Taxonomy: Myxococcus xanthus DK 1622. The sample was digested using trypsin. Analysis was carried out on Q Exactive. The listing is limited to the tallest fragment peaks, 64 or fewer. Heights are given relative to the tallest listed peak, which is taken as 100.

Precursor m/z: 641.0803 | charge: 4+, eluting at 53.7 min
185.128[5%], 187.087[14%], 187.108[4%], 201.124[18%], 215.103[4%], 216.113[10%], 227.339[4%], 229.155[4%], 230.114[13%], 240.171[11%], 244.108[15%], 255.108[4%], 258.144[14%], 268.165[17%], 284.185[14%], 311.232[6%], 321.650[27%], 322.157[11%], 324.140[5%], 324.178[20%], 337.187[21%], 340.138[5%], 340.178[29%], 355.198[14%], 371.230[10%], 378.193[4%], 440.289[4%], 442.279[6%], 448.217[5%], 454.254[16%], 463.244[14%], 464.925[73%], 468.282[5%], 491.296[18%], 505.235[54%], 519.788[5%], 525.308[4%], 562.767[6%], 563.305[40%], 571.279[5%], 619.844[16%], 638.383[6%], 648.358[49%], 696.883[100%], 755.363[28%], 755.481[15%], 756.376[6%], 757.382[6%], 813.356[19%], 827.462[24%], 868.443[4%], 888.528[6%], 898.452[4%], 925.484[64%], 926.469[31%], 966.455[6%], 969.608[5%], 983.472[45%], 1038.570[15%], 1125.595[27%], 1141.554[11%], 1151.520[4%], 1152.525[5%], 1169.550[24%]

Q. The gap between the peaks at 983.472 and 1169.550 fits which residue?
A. A gap of 186.078 fits tryptophan (W), residue mass 186.079.

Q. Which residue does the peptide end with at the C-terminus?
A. It is arginine (R).

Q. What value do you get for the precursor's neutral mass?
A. The m/z less the proton mass (1.00728), all multiplied by 4, is 2560.292 Da.

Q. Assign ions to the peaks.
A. 448.217 y4, 505.235 y5 +G, 321.650 y6^2 +H, 378.193 y7^2 +L, 925.484 y9 +GL, 463.244 y9^2, 1038.570 y10 +L, 519.788 y10^2, 1125.595 y11 +S, 563.305 y11^2, 619.844 y12^2 +I, 648.358 y13^2 +G, 696.883 y14^2 +P, 464.925 y14^3, 813.356 b8, 983.472 b10 +IG, 1169.550 b11 +W, 255.108 b3-H2O, 966.455 b10-NH3, 1151.520 b11-H2O, 1152.525 b11-NH3, 1141.554 a11, 201.124 internal-IS, 216.113 internal-GW-CO, 244.108 internal-GW, 258.144 internal-GIS, 268.165 internal-PGI, 355.198 internal-PGIS, 371.230 internal-GISL, 468.282 internal-PGISL

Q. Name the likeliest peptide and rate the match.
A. GNTAFHGQIGWPGISLGLLHGGSER
Certainty: firm, 99%

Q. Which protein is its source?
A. Outer membrane protein beta-barrel domain-containing protein (MXAN_5716, Q1D0G9), residues 62 to 86.